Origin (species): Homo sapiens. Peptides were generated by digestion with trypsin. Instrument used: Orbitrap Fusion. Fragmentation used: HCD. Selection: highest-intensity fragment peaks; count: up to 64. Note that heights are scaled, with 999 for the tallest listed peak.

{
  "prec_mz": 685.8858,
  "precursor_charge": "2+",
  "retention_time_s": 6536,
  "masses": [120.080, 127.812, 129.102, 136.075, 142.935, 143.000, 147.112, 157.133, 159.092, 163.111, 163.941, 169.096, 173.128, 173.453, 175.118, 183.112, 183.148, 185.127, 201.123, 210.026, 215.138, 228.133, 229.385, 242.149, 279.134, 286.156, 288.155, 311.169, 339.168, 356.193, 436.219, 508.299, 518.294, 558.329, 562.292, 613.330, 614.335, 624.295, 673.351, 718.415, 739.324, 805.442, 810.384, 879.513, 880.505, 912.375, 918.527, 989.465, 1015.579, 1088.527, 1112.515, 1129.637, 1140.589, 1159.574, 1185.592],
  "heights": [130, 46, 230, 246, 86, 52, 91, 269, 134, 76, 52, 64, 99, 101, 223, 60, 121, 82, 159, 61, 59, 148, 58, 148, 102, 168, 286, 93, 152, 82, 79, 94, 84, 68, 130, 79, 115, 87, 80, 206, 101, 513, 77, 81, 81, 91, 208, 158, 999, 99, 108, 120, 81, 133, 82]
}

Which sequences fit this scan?
1. AGLNPISTVTELR (confidence 0.99)

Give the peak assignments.
175.12	y_1
242.15	b_3
288.16	int. STV
339.17	b_4-NH3
356.19	b_4
436.22	b_5-NH3
508.30	y_9++
518.29	y_4
718.42	y_6
805.44	y_7
918.53	y_8
1015.58	y_9
1129.64	y_10

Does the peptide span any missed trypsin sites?
The peptide contains none.